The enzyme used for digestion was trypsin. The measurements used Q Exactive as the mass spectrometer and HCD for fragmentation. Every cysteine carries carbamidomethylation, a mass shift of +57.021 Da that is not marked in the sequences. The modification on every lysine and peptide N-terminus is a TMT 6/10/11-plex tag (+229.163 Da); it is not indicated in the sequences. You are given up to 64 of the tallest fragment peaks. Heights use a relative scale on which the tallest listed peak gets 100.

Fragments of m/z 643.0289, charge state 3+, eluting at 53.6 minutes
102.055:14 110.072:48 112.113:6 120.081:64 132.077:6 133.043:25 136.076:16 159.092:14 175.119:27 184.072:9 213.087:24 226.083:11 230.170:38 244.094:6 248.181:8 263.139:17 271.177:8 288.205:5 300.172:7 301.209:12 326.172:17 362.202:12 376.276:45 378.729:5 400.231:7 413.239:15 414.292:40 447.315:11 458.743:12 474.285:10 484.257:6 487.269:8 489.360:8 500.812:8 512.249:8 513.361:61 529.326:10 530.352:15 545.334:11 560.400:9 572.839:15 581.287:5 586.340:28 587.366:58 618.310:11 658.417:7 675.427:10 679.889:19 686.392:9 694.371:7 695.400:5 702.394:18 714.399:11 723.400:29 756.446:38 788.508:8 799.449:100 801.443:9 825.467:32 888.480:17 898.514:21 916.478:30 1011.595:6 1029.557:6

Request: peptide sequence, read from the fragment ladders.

The neutral mass calculated from the precursor m/z 643.0289 and charge 3+ is 1926.065 Da.

The y series is read from the C-terminus and starts from water plus a proton (19.018):
y1 175.119: +156.101 = R
y2 288.205: +113.086 = L/I
y3 474.285: +186.080 = W
y4 587.366: +113.081 = L/I
y5 702.394: +115.028 = D
y6 799.449: +97.055 = P
y7 898.514: +99.065 = V
y8 1011.595: +113.081 = L/I
From the end of the y ladder to the whole peptide (MH+): 915.48 = a gap of unknown composition

b ladder from the N-terminus, baseline proton = 1.007:
b1 301.209: +300.202 = A with the terminal +229.16
b2 414.292: +113.083 = L/I
b3 513.361: +99.069 = V
b5 756.446: +243.085 = perhaps D + Q, or E + N, or G + W (order unknown)
b6 916.478: +160.032 = C(+57.02)
b7 1029.557: +113.079 = L/I

Combined: ALV[gap 243.085]CLVPDLWLR. These steps give only the mass of each gap. Any L could be I.

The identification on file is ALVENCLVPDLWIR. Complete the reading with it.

243.085 = EN (calculated 243.086)
Whole peptide: calculated 1926.060 Da, measured 1926.065.

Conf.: very high
Labelled peaks:
m/z 175.12: y1
m/z 288.21: y2
m/z 474.29: y3
m/z 587.37: y4
m/z 702.39: y5
m/z 799.45: y6
m/z 400.23: y6^2+
m/z 898.51: y7
m/z 1011.60: y8
m/z 301.21: b1
m/z 414.29: b2
m/z 513.36: b3
m/z 756.45: b5
m/z 916.48: b6
m/z 1029.56: b7
m/z 271.18: y2-17
m/z 888.48: a6
m/z 326.17: internal-PDL
m/z 512.25: internal-PDLW
m/z 102.06: imm E
m/z 133.04: imm C(cam)
m/z 159.09: imm W
m/z 230.17: cleaved tag